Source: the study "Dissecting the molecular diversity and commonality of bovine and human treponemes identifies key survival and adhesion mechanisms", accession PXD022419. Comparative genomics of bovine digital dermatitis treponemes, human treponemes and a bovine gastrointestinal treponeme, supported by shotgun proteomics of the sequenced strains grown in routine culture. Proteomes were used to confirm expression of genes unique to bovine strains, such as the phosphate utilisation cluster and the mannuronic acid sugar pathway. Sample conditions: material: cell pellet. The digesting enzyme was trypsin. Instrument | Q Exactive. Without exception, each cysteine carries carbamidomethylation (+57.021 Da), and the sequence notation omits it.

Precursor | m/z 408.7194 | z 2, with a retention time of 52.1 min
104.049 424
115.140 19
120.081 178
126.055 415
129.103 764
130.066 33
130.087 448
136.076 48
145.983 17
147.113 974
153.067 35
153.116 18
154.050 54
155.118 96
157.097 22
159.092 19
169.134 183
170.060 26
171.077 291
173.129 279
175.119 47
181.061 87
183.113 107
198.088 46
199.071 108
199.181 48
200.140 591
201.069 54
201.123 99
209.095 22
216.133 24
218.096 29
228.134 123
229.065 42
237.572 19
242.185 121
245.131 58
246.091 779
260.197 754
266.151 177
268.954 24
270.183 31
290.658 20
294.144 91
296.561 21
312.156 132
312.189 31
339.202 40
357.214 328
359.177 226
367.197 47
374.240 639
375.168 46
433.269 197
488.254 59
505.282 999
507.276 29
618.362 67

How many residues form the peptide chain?
The peptide has 7 residues.

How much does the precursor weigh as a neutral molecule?
Applying (m/z − 1.00728) × 2 yields 815.424 Da.

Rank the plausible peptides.
(pyro)-QSLMNLK
Estimated probability: 99%
Also possible: none close

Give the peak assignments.
129.103: y1-H2O, 130.087: y1-NH3, 147.113: y1, 171.077: a2, 173.129: int. SL-CO, 181.061: b2-H2O, 183.113: int. SL-H2O, 199.071: b2, 200.140: int. NL-CO, 201.123: int. SL, 218.096: int. MN-CO, 228.134: int. NL, 242.185: y2-H2O, 245.131: int. LM, 246.091: int. MN, 260.197: y2, 294.144: b3-H2O, 312.156: b3, 357.214: y3-NH3, 359.177: int. LMN, 374.240: y3, 488.254: y4-NH3, 505.282: y4, 618.362: y5